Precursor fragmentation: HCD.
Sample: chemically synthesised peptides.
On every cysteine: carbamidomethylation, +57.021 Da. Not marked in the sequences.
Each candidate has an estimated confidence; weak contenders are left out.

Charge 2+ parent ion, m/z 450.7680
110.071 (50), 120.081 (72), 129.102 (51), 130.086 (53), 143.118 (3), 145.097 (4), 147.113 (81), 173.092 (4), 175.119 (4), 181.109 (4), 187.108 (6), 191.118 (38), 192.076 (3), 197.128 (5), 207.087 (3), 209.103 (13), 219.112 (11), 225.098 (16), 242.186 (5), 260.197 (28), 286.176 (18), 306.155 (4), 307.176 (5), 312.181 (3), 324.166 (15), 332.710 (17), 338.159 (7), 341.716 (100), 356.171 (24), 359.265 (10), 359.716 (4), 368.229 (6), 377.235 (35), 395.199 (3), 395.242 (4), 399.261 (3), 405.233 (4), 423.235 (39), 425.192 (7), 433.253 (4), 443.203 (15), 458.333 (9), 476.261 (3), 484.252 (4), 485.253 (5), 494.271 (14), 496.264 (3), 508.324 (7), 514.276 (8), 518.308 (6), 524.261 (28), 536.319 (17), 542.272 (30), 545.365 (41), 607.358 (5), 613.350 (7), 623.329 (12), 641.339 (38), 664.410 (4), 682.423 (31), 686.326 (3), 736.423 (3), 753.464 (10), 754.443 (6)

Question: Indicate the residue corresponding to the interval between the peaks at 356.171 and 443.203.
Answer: The spacing of 87.032 matches serine (S), whose residue mass is 87.032.

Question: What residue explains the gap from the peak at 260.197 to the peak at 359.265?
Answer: The spacing of 99.068 matches valine (V), whose residue mass is 99.068.

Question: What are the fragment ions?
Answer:
  110.071 imm H
  120.081 imm F
  129.102 y1-H2O
  130.086 y1-NH3
  147.113 y1
  181.109 AH-CO internal
  187.108 SV internal
  191.118 a2
  207.087 HS-H2O internal
  209.103 AH internal
  219.112 b2
  225.098 HS internal
  242.186 y2-H2O
  260.197 y2
  286.176 SVV internal
  306.155 HSV-H2O internal
  324.166 HSV internal
  332.710 y6-H2O++
  338.159 b3-H2O
  341.716 y6++
  356.171 b3
  359.265 y3
  368.229 y7-H2O++
  377.235 y7++
  399.261 SVVI internal
  423.235 HSVV internal
  425.192 b4-H2O
  443.203 b4
  458.333 y4
  514.276 a5
  524.261 b5-H2O
  542.272 b5
  545.365 y5
  623.329 b6-H2O
  641.339 b6
  664.410 y6-H2O
  682.423 y6
  753.464 y7

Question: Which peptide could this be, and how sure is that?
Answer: FAHSVVIK
Assignment confidence: 99%
Next best: none

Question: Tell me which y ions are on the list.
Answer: y1, y2, y3, y4, y5, y6 and y7.

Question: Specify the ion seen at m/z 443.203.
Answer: The peak at m/z 443.203 is b4: the first 4 residues (FAHS), charge 1+.